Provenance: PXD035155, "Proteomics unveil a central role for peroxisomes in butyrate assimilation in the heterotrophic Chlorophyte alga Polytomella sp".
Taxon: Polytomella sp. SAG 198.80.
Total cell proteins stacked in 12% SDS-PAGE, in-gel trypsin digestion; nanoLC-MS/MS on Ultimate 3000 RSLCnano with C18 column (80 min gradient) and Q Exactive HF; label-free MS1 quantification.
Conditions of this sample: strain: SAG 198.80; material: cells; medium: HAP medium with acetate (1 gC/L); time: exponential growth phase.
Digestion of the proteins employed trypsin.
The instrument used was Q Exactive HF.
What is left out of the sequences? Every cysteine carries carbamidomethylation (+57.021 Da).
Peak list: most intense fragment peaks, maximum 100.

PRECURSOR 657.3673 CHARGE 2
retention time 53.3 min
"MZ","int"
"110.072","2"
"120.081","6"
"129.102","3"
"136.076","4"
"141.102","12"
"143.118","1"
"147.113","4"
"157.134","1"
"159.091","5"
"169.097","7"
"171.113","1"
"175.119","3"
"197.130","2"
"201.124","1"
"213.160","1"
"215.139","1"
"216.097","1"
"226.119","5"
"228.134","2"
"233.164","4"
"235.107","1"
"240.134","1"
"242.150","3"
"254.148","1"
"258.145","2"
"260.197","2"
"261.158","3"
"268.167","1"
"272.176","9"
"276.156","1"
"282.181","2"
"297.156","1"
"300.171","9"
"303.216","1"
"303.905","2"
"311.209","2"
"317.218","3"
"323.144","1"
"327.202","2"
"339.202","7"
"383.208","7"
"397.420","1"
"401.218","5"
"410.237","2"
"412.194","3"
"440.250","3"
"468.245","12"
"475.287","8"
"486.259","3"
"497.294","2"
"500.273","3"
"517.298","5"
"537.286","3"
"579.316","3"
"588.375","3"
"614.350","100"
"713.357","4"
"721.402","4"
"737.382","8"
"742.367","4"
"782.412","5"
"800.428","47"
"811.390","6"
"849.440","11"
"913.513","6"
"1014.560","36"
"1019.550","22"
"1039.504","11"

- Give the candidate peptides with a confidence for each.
  LWTLWPQLEK, probability 0.99

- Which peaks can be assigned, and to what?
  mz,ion
129.102,y1-18
147.113,y1
159.091,imm. W
197.130,int(TL-18)
215.139,int(TL)
226.119,int(PQ)
242.150,int(QL)
258.145,y2-18
272.176,a2
276.156,y2
300.171,b2
339.202,int(PQL)
383.208,b3-18
401.218,b3
468.245,int(PQLE)
500.273,y4-17
517.298,y4
614.350,y5
782.412,y6-18
800.428,y6
913.513,y7
1014.560,y8

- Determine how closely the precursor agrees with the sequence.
  Using the theoretical m/z of 657.3663, one obtains an error of +1.6 ppm.

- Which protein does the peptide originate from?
  Importin N-terminal domain-containing protein (PPAR00522_LOCUS12286, A0A7S0V0E3, Polytomella parva), residues 693 to 702.

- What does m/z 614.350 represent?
  What appears at m/z 614.350 is y5, namely the last 5 residues (PQLEK), charge 1+.

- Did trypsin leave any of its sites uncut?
  No missed cleavages.